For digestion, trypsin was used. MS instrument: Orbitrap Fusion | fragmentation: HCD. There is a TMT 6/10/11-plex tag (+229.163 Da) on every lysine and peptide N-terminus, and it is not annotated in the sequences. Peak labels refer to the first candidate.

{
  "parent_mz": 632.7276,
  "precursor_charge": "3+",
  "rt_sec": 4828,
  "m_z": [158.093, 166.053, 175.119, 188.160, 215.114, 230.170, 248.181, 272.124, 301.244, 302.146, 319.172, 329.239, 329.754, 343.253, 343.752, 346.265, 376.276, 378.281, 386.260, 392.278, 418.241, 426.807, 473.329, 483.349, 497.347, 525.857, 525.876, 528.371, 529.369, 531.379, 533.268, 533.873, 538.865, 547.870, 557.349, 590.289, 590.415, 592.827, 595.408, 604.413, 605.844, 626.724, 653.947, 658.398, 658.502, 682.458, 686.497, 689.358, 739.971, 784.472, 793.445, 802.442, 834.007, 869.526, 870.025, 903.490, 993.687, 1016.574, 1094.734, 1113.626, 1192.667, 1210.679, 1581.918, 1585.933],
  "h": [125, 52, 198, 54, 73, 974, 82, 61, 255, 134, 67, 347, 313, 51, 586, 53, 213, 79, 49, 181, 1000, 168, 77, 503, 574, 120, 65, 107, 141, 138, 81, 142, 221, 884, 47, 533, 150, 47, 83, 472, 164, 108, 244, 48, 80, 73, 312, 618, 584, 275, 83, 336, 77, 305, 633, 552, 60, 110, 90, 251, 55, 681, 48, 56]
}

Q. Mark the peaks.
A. y1 = 175.12 | y3 = 319.17 | y4 = 418.24 | y5 = 533.27 | y6 = 590.29 | y7 = 689.36 | y8 = 802.44 | y9 = 903.49 | y10 = 1016.57 | y11 = 1113.63 | y12 = 1210.68 | y12^2+ = 605.84 | y13^2+ = 784.47 | b1 = 329.24 | b2 = 686.50 | b2^2+ = 343.75 | b3^2+ = 392.28 | b5 = 993.69 | b5^2+ = 497.35 | b6 = 1094.73 | b6^2+ = 547.87 | b7^2+ = 604.41 | b8^2+ = 653.95 | b9^2+ = 682.46 | b10^2+ = 739.97 | y1-NH3 = 158.09 | y2-NH3 = 215.11 | y3-NH3 = 302.15 | y12-H2O = 1192.67 | b6-H2O^2+ = 538.87 | b7-H2O^2+ = 595.41 | a1 = 301.24 | a2 = 658.50 | prec-H2O^3+ = 626.72 | int VGD = 272.12 | whole tag = 230.17

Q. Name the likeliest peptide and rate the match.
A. VKPPLTIVGDVSGR - very high

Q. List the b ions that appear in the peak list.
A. b1, b2, b3, b5, b6, b7, b8, b9 and b10.

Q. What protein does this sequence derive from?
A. GH23275p (Dmel\CG2246, Q9VA53), residues 287 to 300.

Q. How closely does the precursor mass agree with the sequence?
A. The m/z calculates to 632.7276, so the error is 0.0 ppm.

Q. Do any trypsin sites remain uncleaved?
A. Missed cleavages: none.